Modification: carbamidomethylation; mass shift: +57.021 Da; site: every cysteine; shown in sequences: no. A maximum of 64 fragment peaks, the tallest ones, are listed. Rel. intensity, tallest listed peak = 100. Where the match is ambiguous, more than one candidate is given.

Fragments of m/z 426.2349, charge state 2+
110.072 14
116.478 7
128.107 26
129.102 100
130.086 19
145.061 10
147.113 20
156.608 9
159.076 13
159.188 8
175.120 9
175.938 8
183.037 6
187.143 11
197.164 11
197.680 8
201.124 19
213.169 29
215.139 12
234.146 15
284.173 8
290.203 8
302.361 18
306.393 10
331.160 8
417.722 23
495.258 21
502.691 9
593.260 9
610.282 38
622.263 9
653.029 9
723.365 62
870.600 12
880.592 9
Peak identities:
ion	m/z
y1-H2O	129.102
y6	723.365
y5	610.282
prec-NH3++	417.722
y4	495.258
y1	147.113
y1-NH3	130.086
y2	234.146
y5-NH3	593.260
y3-NH3	331.160
Candidate: KLDFNSK (confidence 99%)
Formula: C38H62N10O12 | Theoretical neutral mass: 850.4549 Da | Precursor mass error: +0.4 ppm | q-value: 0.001 | Taxon: Saccharomyces cerevisiae

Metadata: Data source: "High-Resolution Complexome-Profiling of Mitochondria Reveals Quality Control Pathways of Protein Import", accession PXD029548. Sample organism: Saccharomyces cerevisiae. The sample: material: isolated mitochondria; extract: digitonin-solubilised protein complexes, blue native gel slice; fraction: gel slice 113. Protein cleavage by trypsin. MS used: Orbitrap Exploris 480.